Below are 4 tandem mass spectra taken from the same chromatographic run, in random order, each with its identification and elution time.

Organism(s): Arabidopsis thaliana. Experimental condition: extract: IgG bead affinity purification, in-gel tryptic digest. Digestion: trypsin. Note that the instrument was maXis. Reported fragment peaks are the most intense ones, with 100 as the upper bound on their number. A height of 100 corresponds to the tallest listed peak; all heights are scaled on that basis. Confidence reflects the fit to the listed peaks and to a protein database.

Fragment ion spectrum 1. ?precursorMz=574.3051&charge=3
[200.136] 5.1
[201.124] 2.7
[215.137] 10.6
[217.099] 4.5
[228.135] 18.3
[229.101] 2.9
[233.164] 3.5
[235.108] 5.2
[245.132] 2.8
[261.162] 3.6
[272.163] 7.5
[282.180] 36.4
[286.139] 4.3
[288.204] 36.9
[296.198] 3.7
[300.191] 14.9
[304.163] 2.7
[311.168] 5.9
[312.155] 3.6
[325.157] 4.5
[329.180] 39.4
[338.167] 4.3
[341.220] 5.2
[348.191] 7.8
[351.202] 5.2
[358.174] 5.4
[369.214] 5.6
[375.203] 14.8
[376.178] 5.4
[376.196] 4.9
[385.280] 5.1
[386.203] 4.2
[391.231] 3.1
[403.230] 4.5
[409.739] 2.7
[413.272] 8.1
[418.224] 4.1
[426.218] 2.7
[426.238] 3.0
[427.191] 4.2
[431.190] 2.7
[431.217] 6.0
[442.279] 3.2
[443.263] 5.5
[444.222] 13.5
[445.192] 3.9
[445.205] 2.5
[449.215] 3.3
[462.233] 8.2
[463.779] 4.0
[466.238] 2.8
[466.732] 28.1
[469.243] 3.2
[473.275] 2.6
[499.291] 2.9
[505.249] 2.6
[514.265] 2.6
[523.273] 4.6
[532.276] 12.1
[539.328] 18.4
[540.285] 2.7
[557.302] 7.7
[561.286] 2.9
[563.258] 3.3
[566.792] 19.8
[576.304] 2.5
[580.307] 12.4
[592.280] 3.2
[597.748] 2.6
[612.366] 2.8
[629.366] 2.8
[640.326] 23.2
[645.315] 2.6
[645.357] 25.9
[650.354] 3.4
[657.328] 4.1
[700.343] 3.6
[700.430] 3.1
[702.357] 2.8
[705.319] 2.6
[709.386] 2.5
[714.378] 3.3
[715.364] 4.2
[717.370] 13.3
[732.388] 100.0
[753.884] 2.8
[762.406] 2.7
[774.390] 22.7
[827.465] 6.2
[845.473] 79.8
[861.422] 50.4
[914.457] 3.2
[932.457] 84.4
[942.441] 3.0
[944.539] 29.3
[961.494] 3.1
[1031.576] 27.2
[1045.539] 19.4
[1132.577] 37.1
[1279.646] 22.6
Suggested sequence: TINIFSIASGHLYER, probability 0.99
Explained peaks:
m/z 932.457: y8
m/z 861.422: y7
m/z 329.180: b3
m/z 1132.577: y10
m/z 466.732: y8 2+
m/z 640.326: y11 2+
m/z 774.390: y6
m/z 1279.646: y11
m/z 566.792: y10 2+
m/z 1045.539: y9
m/z 375.203: int NIF
m/z 717.370: y5
m/z 580.307: y4
m/z 215.137: b2
m/z 462.233: int NIFS
m/z 348.191: int IFS
m/z 272.163: int SIA
m/z 431.217: y7 2+
m/z 311.168: b3-H2O
m/z 341.220: int INI
m/z 523.273: y9 2+
m/z 312.155: b3-NH3
m/z 700.343: y5-NH3
m/z 449.215: y3-H2O
m/z 914.457: y8-H2O
m/z 753.884: y13 2+
m/z 304.163: y2
m/z 514.265: y9-H2O 2+
m/z 709.386: b13 2+
Further peaks fit a co-eluting peptide: LSVLSLEDLR (2+, m/z 572.83): b2 201.124, y2 288.204, b3 300.191, y3 403.230, y4 532.276, y5 645.357, y6 732.388, y7 845.473, y8 944.539, y9 1031.576
Elution time: 54.5 minutes

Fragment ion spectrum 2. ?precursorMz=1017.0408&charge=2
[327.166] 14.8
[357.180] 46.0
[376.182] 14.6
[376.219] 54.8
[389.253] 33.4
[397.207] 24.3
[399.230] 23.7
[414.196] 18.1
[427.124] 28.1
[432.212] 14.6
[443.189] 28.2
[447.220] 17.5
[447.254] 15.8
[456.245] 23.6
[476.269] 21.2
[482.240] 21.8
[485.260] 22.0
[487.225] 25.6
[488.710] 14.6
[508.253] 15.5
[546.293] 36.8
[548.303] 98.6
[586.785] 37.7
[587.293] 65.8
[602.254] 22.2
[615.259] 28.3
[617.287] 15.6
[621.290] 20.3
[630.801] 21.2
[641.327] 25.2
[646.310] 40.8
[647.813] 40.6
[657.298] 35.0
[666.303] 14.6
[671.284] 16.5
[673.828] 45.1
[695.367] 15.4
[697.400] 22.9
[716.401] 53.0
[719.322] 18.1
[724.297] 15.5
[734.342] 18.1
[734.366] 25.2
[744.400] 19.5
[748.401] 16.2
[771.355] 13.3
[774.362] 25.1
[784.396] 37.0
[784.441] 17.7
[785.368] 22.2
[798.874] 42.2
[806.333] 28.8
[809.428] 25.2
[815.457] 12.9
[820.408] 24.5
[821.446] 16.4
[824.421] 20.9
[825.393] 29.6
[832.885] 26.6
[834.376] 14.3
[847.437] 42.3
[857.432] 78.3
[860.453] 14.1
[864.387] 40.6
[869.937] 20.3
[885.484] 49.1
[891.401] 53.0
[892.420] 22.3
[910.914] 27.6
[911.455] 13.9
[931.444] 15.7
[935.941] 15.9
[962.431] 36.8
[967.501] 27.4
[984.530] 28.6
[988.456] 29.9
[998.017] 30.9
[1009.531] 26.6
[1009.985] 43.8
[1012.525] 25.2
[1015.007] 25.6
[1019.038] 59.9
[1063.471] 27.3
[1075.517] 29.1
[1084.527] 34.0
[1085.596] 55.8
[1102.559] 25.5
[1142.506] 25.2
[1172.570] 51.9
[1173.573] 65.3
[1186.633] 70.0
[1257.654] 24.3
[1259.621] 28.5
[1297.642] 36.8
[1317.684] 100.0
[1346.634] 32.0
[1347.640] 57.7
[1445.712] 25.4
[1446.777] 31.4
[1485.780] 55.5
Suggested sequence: FGIVEGLMTTVHSITATQK, probability 0.99
Explained peaks:
m/z 1317.684: y12
m/z 548.303: y5
m/z 1186.633: y11
m/z 1085.596: y10
m/z 1485.780: b14
m/z 376.219: y3
m/z 716.401: b7
m/z 885.484: y8
m/z 847.437: b8
m/z 546.293: b5
m/z 744.400: y14 2+
m/z 447.254: y4
Elution time: 63.8 minutes

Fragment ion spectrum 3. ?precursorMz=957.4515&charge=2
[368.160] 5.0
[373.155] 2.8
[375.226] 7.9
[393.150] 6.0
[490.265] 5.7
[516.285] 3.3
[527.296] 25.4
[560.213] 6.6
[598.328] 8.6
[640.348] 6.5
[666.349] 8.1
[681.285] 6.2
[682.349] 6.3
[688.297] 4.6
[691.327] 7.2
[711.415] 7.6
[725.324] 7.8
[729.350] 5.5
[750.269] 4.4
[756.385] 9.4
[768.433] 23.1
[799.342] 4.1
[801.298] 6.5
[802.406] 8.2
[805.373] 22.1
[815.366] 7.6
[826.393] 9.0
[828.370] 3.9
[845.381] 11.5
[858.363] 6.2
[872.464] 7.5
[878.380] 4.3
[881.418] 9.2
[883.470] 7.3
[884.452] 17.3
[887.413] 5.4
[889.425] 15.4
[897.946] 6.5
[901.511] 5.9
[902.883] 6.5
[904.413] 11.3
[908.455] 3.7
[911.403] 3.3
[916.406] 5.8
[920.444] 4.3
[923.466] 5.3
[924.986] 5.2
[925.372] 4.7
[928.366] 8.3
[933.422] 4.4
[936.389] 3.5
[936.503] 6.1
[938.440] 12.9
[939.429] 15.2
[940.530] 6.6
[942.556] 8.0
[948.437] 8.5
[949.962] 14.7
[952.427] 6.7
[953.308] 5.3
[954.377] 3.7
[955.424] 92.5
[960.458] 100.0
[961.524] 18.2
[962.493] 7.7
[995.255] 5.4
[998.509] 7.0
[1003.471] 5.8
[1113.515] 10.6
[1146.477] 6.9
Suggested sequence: HGSYDKLDDDGLAPPGTR, probability 0.99
Explained peaks:
m/z 527.296: y5
m/z 768.433: y8
m/z 1113.515: y11
m/z 598.328: y6
m/z 948.437: precursor-H2O 2+
m/z 711.415: y7
m/z 883.470: y9
m/z 998.509: y10
m/z 1146.477: b10
m/z 560.213: b5
m/z 916.406: b8
m/z 688.297: b6
Elution time: 30.5 minutes

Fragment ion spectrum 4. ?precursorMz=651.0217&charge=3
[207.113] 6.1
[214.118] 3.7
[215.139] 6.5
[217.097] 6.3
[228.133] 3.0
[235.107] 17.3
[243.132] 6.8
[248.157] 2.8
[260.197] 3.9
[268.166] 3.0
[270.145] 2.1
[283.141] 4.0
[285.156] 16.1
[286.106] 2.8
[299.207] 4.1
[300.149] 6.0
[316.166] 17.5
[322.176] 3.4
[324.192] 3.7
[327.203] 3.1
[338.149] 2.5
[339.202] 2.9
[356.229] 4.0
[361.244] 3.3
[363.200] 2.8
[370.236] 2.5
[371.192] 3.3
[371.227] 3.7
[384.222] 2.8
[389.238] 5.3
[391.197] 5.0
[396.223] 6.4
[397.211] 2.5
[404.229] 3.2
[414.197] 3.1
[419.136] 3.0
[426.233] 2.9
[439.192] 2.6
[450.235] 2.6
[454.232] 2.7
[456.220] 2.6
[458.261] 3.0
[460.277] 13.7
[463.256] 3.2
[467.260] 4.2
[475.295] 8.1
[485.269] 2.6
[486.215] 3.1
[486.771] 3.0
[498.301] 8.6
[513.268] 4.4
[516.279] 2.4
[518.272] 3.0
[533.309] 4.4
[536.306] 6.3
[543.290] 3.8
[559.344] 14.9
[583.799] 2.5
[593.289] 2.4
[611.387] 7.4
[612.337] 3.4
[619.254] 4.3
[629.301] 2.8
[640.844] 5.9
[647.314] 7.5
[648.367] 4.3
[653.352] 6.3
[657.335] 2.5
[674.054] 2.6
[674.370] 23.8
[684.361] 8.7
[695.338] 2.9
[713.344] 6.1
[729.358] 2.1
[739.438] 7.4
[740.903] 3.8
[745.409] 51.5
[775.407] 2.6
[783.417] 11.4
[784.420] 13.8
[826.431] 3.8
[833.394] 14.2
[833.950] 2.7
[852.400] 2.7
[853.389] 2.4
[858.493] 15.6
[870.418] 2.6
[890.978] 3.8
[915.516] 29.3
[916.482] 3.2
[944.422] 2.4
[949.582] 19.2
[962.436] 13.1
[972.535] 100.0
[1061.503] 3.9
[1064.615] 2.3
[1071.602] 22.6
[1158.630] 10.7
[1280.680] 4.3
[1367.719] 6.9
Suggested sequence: GLNVSLSTDDPLQIHLTK, probability 0.99
Explained peaks:
m/z 949.582: y8
m/z 285.156: b3
m/z 784.420: y14 2+
m/z 684.361: y12 2+
m/z 498.301: y4
m/z 475.295: y8 2+
m/z 611.387: y5
m/z 739.438: y6
m/z 1367.719: y12
m/z 653.352: b7-H2O
m/z 640.844: y11 2+
m/z 1280.680: y11
m/z 356.229: a4
m/z 740.903: y13 2+
m/z 890.978: y16 2+
m/z 361.244: y3
m/z 248.157: y2
m/z 384.222: b4
m/z 454.232: b5-NH3
m/z 833.950: y15 2+
m/z 775.407: y14-H2O 2+
m/z 870.418: b9-NH3
m/z 1064.615: y9
Elution time: 52.8 minutes